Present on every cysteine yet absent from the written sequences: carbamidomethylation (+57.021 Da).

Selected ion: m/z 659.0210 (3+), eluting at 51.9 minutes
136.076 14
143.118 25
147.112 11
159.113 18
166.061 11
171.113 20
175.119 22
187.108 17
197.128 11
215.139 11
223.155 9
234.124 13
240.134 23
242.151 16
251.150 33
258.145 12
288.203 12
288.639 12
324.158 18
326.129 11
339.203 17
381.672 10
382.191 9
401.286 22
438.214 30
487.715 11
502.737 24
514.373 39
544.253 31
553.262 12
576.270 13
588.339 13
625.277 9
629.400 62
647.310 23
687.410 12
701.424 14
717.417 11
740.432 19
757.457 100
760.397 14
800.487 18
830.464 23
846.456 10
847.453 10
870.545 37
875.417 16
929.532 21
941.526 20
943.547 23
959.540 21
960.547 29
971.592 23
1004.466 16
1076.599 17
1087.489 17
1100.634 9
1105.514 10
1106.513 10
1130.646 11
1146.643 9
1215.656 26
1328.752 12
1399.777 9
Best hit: LHMGHALDETLQDILIR - 99%
PTMs: none
Molecular formula: C86H143N25O26S
Calculated mass: 1974.0357 Da
Precursor mass error: +2.8 ppm
Share of listed intensity explained: 60%
Backbone bonds with an ion: 14 of 16
Protein: Valine--tRNA ligase (valS, B0M9F8)
Protein positions: 52-68
Taxon: Anaerostipes caccae
Precursor neutral mass: 1974.041 Da
Residues whose order the peaks leave open: L1-H2, G4-H5
Marked peaks: 175.119 (y_1 +R) | 288.203 (y_2 +I) | 401.286 (y_3 +L) | 514.373 (y_4 +I) | 629.400 (y_5 +D) | 757.457 (y_6 +Q) | 870.545 (y_7 +L) | 971.592 (y_8 +T) | 1100.634 (y_9 +E) | 1215.656 (y_10 +D) | 1328.752 (y_11 +L) | 1399.777 (y_12 +A) | 251.150 (b_2 +LH) | 382.191 (b_3 +M) | 576.270 (b_5 +GH) | 288.639 (b_5^2) | 647.310 (b_6 +A) | 324.158 (b_6^2) | 760.397 (b_7 +L) | 875.417 (b_8 +D) | 438.214 (b_8^2) | 1004.466 (b_9 +E) | 502.737 (b_9^2) | 1105.514 (b_10 +T) | 553.262 (b_10^2) | 740.432 (y_6-17) | 1087.489 (b_10-18) | 544.253 (b_10-18^2) | 223.155 (a_2) | 197.128 (TL-18 internal) | 215.139 (TL internal) | 326.129 (HMG internal) | 1106.513 (b_10 isotope)
Probably co-isolated: GALFEIEAVAAVK (2+), giving 147.112 (y_1) | 242.151 (b_3) | 800.487 (y_8) | 929.532 (y_9) | 1076.599 (y_10)

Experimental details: Organisms in this study: Anaerostipes caccae and Pseudoramibacter alactolyticus. The digestion used trypsin. These are HCD spectra acquired on Q Exactive.